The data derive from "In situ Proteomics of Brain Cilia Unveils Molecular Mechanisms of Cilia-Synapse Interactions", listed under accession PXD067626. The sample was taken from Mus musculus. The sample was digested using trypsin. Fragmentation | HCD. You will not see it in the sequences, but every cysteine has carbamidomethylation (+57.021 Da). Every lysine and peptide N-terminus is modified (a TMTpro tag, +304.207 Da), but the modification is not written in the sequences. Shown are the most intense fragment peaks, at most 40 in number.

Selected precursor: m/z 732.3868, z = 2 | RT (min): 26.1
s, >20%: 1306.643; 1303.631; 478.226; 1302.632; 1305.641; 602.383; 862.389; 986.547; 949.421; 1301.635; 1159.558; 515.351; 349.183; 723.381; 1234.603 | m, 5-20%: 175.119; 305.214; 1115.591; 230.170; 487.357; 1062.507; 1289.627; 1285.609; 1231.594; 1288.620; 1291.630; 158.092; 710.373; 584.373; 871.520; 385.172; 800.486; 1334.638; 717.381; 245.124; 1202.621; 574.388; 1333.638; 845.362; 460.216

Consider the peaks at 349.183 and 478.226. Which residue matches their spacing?
Observed difference: 129.043. Matching residue: glutamate (E). Residue mass: 129.043.

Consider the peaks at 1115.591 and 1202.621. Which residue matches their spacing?
Subtraction gives 87.030, which matches the residue mass of serine (S) (87.032).

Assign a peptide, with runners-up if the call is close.
1. PLSPTADESSR: very strong

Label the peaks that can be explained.
m/z 158.092: y1-NH3
m/z 175.119: y1
m/z 245.124: y2-NH3
m/z 305.214: cleaved tag
m/z 349.183: y3
m/z 385.172: int. PTAD
m/z 460.216: y4-H2O
m/z 478.226: y4
m/z 487.357: a2
m/z 515.351: b2
m/z 574.388: a3
m/z 584.373: b3-H2O
m/z 602.383: b3
m/z 723.381: precursor-H2O++
m/z 800.486: b5
m/z 845.362: y8-NH3
m/z 862.389: y8
m/z 871.520: b6
m/z 949.421: y9
m/z 986.547: b7
m/z 1062.507: y10
m/z 1115.591: b8
m/z 1202.621: b9